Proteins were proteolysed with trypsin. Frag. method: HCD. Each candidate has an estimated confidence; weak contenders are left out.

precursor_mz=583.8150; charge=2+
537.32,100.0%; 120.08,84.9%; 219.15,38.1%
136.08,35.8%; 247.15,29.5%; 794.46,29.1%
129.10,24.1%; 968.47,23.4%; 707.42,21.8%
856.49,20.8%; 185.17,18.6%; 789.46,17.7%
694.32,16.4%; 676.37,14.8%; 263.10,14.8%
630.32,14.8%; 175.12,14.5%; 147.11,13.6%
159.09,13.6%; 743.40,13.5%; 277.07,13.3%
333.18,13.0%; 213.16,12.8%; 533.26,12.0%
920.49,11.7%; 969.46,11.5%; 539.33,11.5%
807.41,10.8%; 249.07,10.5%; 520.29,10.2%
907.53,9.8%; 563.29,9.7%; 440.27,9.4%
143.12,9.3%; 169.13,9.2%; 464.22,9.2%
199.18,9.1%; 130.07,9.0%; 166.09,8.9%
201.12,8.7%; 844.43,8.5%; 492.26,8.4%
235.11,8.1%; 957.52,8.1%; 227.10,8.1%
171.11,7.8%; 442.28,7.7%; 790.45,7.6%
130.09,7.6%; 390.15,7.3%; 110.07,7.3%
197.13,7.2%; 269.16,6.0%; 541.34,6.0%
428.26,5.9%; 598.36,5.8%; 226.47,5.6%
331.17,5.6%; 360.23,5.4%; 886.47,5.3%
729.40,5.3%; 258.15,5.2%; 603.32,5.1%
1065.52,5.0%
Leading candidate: FVLLSDGLM(+15.99)R (near certain)
Mods: oxidation on M9 | Share of listed intensity explained: 30% | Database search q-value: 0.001 | Order not shown by the fragments: F1-V2, S5-D6, G7-M9
Annotated peaks:
537.32,100.0% = unassigned; 120.08,84.9% = F immonium; 219.15,38.1% = a2
136.08,35.8% = unassigned; 247.15,29.5% = b2; 794.46,29.1% = unassigned
129.10,24.1% = unassigned; 968.47,23.4% = unassigned; 707.42,21.8% = unassigned
856.49,20.8% = y8-CH4SO; 185.17,18.6% = unassigned; 789.46,17.7% = unassigned
694.32,16.4% = y6; 676.37,14.8% = unassigned; 263.10,14.8% = unassigned
630.32,14.8% = y6-CH4SO; 175.12,14.5% = y1; 147.11,13.6% = unassigned
159.09,13.6% = unassigned; 743.40,13.5% = y7-CH4SO; 277.07,13.3% = unassigned
333.18,13.0% = unassigned; 213.16,12.8% = unassigned; 533.26,12.0% = unassigned
920.49,11.7% = y8; 969.46,11.5% = unassigned; 539.33,11.5% = unassigned
807.41,10.8% = y7; 249.07,10.5% = unassigned; 520.29,10.2% = unassigned
907.53,9.8% = unassigned; 563.29,9.7% = unassigned; 440.27,9.4% = unassigned
143.12,9.3% = unassigned; 169.13,9.2% = unassigned; 464.22,9.2% = unassigned
199.18,9.1% = unassigned; 130.07,9.0% = unassigned; 166.09,8.9% = unassigned
201.12,8.7% = unassigned; 844.43,8.5% = unassigned; 492.26,8.4% = y4
235.11,8.1% = unassigned; 957.52,8.1% = unassigned; 227.10,8.1% = unassigned
171.11,7.8% = unassigned; 442.28,7.7% = unassigned; 790.45,7.6% = unassigned
130.09,7.6% = unassigned; 390.15,7.3% = unassigned; 110.07,7.3% = unassigned
197.13,7.2% = unassigned; 269.16,6.0% = unassigned; 541.34,6.0% = unassigned
428.26,5.9% = y4-CH4SO; 598.36,5.8% = unassigned; 226.47,5.6% = unassigned
331.17,5.6% = unassigned; 360.23,5.4% = b3; 886.47,5.3% = unassigned
729.40,5.3% = unassigned; 258.15,5.2% = unassigned; 603.32,5.1% = unassigned
1065.52,5.0% = unassigned